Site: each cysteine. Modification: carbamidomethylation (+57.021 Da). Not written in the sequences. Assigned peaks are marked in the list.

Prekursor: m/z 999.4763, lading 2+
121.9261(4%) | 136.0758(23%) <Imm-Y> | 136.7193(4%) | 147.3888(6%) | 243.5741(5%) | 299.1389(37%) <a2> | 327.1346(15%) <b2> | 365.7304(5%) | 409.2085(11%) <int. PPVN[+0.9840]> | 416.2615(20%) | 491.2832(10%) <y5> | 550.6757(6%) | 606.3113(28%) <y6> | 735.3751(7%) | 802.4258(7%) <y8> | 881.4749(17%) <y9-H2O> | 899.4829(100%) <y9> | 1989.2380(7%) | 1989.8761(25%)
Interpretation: YYLDSAANSNPPVN[+0.9840]GSSIK (90%)
Modified residues: deamidation on N14; Chemical formula: C87H132N22O32; Mass error: +0.1 ppm; Cleavages seen: 5 of 18; Taxon: Trichoplusia ni; Neutral mass: 1996.938 Da; Residues the ladder does not order: L3-N10, P12-V13, G15-K19

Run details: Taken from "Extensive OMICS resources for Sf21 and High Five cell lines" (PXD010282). The study covers Spodoptera frugiperda and Trichoplusia ni. Recorded for this sample: strain: High Five; material: cells; extract: tryptic peptides, high pH reversed-phase prefractionated; method: MaxQuant Andromeda peak list, HCD FTMS. Protease used: trypsin. Charge deconvolution was applied to those fragments whose charge was readable.